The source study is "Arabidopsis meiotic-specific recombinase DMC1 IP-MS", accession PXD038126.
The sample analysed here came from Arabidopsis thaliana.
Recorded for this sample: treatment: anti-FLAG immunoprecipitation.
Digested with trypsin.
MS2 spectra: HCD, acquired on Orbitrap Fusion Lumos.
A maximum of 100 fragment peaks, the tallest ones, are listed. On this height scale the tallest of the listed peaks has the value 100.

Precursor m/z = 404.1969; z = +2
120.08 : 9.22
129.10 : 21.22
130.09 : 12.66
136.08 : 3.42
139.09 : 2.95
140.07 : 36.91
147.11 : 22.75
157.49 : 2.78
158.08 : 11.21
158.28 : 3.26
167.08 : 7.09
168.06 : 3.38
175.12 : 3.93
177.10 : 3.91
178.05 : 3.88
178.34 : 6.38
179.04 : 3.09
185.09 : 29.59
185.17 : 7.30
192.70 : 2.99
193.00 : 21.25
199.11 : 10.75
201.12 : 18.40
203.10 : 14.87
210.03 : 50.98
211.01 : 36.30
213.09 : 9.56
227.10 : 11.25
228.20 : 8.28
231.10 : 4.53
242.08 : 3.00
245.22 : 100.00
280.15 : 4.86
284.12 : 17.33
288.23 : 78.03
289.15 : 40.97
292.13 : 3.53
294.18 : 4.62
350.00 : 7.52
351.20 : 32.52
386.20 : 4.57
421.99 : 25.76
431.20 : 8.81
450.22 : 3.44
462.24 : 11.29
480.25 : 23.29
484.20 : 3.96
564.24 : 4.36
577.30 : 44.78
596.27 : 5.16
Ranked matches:
1. ETPEGFK: 0.95
PTMs: none | Chemical formula: C36H54N8O13 | Theoretical neutral mass: 806.3810 Da | Mass error: -2.2 ppm | Intensity explained: 35% | Backbone bonds with an ion: 5 of 6 | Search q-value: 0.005 | Observed mass: 806.379 Da | Order taken from the database: E1-T2
Peak assignments: 147.11 (y1+); 294.18 (y2+); 351.20 (y3+); 480.25 (y4+); 577.30 (y5+); 289.15 (y5++); 231.10 (b2+); 129.10 (y1-H2O+); 130.09 (y1-NH3+); 462.24 (y4-H2O+); 280.15 (y5-H2O++); 213.09 (b2-H2O+); 203.10 (a2+); 284.12 (int. PEG); 431.20 (int. PEGF); 120.08 (imm. F)